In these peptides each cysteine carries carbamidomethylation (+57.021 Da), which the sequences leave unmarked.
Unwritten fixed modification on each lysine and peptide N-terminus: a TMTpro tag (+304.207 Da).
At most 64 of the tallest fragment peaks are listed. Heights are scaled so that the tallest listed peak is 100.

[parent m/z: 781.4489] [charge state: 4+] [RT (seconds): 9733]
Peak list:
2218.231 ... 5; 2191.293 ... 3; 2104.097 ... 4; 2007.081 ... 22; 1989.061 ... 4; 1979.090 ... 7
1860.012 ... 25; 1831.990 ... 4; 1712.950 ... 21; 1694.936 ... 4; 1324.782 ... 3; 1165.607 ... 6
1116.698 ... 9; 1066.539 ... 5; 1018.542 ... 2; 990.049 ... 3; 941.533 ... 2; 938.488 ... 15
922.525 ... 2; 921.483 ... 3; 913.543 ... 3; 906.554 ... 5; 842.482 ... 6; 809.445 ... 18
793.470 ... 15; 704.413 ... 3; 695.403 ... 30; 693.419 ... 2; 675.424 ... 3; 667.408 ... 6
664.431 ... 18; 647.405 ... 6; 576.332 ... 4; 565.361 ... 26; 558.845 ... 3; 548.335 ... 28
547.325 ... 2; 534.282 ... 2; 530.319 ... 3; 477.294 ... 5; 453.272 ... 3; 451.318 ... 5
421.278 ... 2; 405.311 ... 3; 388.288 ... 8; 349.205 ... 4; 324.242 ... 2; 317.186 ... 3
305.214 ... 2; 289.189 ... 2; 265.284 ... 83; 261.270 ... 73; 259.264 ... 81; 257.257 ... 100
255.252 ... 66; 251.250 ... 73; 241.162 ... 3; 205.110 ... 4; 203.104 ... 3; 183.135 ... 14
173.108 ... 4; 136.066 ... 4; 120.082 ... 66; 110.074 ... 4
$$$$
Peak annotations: 451.318 [y1], 565.361 [y2], 664.431 [y3], 793.470 [y4], 906.554 [y5], 1116.698 [y7], 558.845 [y7++], 477.294 [b2], 548.335 [b3], 695.403 [b4], 809.445 [b5], 938.488 [b6], 1066.539 [b7], 1165.607 [b8], 1712.950 [b10], 1860.012 [b11], 2007.081 [b12], 647.405 [y3-NH3], 913.543 [y10-NH3++], 530.319 [b3-H2O], 1694.936 [b10-H2O], 1989.061 [b12-H2O], 667.408 [a4], 1979.090 [a12], 453.272 [int(PLIE)], 120.082 [imm(F)], 305.214 [tag ion]
Putative IDs: {"ATAFNEQVDKFFPLIEVNK": "99%"}
PTMs: only the fixed ones; Monoisotopic mass: 3121.7634 Da; Share of listed intensity explained: 38%; Backbone bonds with an ion: 15 of 18; Neutral mass: 3121.766 Da

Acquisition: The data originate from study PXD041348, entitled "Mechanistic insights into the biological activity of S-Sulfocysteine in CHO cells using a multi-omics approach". Taxon: Cricetulus griseus. Sample conditions: run type: fraction series; strain: CHO-K1 GS; material: cells; extract: tryptic peptides, high pH reversed-phase fraction; fraction: fraction 4. Peptides were produced with trypsin as the protease. Data were collected on timsTOF Pro.